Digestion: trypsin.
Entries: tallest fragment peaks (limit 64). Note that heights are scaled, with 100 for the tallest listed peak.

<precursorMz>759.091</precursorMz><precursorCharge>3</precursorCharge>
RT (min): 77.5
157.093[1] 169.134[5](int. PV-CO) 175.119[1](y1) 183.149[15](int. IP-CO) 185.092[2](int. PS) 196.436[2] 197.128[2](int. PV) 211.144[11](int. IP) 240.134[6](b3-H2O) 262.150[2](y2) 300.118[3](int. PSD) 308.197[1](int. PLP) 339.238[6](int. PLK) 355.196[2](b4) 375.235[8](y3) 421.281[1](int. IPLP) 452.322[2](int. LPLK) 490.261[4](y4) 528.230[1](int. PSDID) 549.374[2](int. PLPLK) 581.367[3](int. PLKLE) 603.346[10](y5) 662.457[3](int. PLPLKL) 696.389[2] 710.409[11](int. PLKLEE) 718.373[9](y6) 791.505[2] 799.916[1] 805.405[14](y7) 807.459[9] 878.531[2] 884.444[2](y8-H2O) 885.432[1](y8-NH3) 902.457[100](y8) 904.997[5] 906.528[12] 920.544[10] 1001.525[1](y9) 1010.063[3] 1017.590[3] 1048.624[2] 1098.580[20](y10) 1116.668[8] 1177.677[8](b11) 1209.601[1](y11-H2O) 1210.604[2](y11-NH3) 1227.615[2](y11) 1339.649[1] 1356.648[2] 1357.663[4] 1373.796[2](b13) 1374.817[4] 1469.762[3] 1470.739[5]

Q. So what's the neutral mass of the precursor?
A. 2274.251 Da, where the mass equals 3 times (m/z − 1.00728).

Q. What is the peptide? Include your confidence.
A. GSIPLPLKLEEPVPSDIDISR (near certain, 99%)

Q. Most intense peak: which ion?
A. That's y8 at m/z 902.457, in other words the last 8 residues (PSDIDISR), charge 1+.

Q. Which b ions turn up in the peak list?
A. b4, b11 and b13.

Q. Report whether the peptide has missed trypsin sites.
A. 1, after K8.